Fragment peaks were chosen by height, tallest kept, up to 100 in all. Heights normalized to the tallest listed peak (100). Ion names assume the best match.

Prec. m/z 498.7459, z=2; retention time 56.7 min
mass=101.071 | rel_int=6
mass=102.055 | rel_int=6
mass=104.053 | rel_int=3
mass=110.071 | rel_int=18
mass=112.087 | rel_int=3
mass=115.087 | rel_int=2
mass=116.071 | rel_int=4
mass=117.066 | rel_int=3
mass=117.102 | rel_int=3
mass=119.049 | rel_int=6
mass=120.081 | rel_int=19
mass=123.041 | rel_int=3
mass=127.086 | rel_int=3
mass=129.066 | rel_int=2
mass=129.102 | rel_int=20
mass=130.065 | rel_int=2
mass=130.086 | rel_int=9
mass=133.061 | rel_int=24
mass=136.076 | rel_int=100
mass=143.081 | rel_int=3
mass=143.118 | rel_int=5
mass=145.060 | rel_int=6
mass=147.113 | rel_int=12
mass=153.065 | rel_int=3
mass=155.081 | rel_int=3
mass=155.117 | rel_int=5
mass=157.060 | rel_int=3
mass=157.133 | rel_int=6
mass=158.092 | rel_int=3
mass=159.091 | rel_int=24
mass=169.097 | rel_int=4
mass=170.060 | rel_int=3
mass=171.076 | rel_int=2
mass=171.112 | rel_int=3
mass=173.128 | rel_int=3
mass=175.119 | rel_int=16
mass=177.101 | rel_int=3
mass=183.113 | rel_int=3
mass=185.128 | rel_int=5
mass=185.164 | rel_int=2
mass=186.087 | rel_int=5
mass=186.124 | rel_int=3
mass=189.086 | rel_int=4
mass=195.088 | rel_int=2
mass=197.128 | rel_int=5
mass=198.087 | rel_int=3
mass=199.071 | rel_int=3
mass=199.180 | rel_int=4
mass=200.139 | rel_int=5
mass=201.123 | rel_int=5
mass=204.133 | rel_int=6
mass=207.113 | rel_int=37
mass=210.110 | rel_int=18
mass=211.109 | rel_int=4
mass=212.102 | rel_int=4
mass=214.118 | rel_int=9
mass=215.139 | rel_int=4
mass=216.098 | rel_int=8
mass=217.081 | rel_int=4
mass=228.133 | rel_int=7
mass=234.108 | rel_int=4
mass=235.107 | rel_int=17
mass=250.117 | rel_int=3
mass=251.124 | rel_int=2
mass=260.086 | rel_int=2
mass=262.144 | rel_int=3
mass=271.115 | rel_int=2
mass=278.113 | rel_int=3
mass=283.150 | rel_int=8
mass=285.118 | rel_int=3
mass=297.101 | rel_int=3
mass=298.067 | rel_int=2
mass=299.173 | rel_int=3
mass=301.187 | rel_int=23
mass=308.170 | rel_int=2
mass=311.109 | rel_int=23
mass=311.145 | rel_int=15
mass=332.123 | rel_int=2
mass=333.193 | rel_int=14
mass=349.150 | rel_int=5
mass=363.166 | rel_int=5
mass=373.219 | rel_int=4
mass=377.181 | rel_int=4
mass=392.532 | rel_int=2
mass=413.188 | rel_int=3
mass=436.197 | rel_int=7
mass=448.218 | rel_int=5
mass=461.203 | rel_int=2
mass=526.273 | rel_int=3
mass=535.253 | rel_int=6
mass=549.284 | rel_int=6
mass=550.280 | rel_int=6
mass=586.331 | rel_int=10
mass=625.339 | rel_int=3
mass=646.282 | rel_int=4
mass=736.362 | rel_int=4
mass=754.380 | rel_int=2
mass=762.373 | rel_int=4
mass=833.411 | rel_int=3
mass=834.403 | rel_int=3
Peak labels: y1 +K 147.11; y2 +W 333.19; y3 +D 448.22; y4 +S 535.25; y6 +VQ 762.37; y7 +A 833.41; b2 +YA 235.11; y1-H2O 129.10; y1-NH3 130.09; b6-H2O 646.28; a2 207.11; AVQ internal 299.17; imm(Q) 101.07; imm(Y) 136.08; imm(W) 159.09
Peptide candidates:
  YAVQSDWK, strong, 90%
Modifications: none
Theoretical neutral mass: 995.4712 Da
Share of listed intensity explained: 37%
Backbone bonds with an ion: 6 of 7
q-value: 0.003
Observed mass: 995.477 Da
Residues the ladder does not order: V3-Q4

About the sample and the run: Source organism: Arabidopsis thaliana. Digestion: trypsin. These are HCD spectra acquired on Q Exactive Plus.